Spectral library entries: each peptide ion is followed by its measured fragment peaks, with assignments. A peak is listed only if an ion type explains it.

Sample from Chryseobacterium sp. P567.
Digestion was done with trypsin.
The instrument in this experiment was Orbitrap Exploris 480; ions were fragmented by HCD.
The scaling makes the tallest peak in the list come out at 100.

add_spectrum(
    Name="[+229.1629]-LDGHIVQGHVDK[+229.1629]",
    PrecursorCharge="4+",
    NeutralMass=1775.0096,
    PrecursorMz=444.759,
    peak_list=[
    (110.071, 100.00, "imm. H"),
    (167.092, 8.15, "GH-28 internal"),
    (195.087, 8.45, "GH internal"),
    (228.134, 2.26, "VQ internal"),
    (230.170, 22.28, "cleaved tag"),
    (315.259, 2.02, "a1"),
    (326.684, 25.27, "b4(2+)"),
    (343.254, 5.35, "b1"),
    (364.219, 6.61, "y4(2+)"),
    (376.275, 30.88, "y1"),
    (383.226, 6.88, "b5(2+)"),
    (392.729, 4.89, "y5(2+)"),
    (422.213, 2.64, "VQGH internal"),
    (432.761, 2.94, "b6(2+)"),
    (447.753, 4.18, "y6-18(2+)"),
    (448.245, 5.98, "y6-17(2+)"),
    (456.757, 3.60, "y6(2+)"),
    (458.281, 12.37, "b2"),
    (487.303, 3.44, "a3"),
    (491.302, 37.30, "y2"),
    (496.788, 2.57, "b7(2+)"),
    (506.290, 7.24, "y7(2+)"),
    (515.302, 36.06, "b3"),
    (525.300, 5.06, "b8(2+)"),
    (562.834, 5.33, "y8(2+)"),
    (590.370, 23.00, "y3"),
    (624.368, 4.43, "a4"),
    (652.360, 21.74, "b4"),
    (727.430, 2.40, "y4"),
    (765.439, 2.61, "b5"),
    (784.449, 6.24, "y5"),
    (864.511, 1.98, "b6"),
    (1049.586, 1.97, "b8")
]
)
How sure: 0.99